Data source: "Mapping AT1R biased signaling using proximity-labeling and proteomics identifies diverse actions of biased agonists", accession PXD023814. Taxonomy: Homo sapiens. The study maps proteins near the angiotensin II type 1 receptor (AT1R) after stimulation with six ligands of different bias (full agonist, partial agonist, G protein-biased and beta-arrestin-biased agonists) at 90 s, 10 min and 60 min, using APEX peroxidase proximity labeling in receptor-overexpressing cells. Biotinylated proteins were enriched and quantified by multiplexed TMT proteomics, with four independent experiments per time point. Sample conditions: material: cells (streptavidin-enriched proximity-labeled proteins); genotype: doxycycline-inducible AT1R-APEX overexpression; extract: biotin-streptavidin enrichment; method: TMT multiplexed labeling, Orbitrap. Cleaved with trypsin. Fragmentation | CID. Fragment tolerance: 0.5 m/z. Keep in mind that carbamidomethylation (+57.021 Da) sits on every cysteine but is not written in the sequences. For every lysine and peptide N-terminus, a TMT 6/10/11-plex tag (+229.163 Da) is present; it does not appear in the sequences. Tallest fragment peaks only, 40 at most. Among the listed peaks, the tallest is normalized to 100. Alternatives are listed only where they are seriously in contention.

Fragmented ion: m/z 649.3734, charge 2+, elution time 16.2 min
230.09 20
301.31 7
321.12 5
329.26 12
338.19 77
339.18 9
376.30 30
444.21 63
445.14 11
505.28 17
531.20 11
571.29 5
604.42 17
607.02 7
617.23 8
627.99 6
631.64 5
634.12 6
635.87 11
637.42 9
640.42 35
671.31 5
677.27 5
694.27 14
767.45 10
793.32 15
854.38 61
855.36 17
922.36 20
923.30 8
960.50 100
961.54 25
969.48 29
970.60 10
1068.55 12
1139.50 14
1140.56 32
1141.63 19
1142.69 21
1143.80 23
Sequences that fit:
1) VDSYVEK (confidence 0.99)
Mods: only the fixed ones | Theoretical neutral mass: 1296.7331 Da | Precursor mass error: -0.7 ppm | Share of listed intensity explained: 48% | Bond coverage: 6 of 6 | From protein: Metal cation symporter ZIP8 (SLC39A8, Q9C0K1) | Location: 192-198 | Measured neutral mass: 1296.732 Da
Annotation:
  444.21 b2
  854.38 y5
  640.42 prec-H2O²⁺
  376.30 y1
  969.48 y6
  922.36 b6
  604.42 y3
  505.28 y2
  855.36 y5 iso1
  793.32 b5
  694.27 b4
  329.26 b1
  531.20 b3
  445.14 b2 iso1
  767.45 y4
  970.60 y6 iso1
  923.30 b6 iso1
  301.31 a1
  677.27 b4-NH3